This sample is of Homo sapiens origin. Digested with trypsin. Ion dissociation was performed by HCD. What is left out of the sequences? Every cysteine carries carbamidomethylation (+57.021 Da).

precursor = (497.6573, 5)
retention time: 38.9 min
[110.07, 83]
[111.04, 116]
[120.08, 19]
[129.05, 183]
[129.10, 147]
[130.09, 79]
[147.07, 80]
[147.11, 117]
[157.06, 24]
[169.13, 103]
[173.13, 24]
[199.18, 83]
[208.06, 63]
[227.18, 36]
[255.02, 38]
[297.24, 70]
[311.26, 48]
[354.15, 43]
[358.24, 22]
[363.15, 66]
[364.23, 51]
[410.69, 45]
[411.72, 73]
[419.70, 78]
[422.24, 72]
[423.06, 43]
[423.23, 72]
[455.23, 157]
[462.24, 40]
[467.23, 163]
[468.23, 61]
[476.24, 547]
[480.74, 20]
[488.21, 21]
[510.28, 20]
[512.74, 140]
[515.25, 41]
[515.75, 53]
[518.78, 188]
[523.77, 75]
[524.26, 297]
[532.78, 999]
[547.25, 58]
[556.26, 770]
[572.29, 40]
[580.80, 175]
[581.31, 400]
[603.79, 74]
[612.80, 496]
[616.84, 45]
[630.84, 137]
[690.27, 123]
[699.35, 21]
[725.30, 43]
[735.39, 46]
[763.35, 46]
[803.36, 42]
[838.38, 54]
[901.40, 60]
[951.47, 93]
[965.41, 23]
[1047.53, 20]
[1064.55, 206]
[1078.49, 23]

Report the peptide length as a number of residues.
21 residues long.

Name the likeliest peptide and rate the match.
LLHSFHSELPVLSDSERDM(ox)KK
Confidence: confident, 99%

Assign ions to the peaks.
110.07	Imm-H
120.08	Imm-F
129.10	y1-H2O+
130.09	y1-NH3+
147.11	y1+
199.18	a2+
227.18	b2+
358.24	y3-CH4SO+
364.23	b3+
411.72	b7++
422.24	y3+
423.23	y7-CH4SO++
455.23	y7++
467.23	b8-H2O++
476.24	b8++
480.74	y8-CH4SO++
488.21	int. DSER
512.74	y8++
523.77	b9-H2O++
524.26	y9-CH4SO++
532.78	b9++
547.25	y9-H2O++
556.26	y9++
580.80	y10-CH4SO++
581.31	b10++
603.79	y10-H2O++
612.80	y10++
630.84	b11++
735.39	b6+
951.47	b8+
1064.55	b9+

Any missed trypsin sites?
2: after R17 and K20.

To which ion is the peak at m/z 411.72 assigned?
m/z 411.72 represents b7++, namely the first 7 residues (LLHSFHS), charge 2+.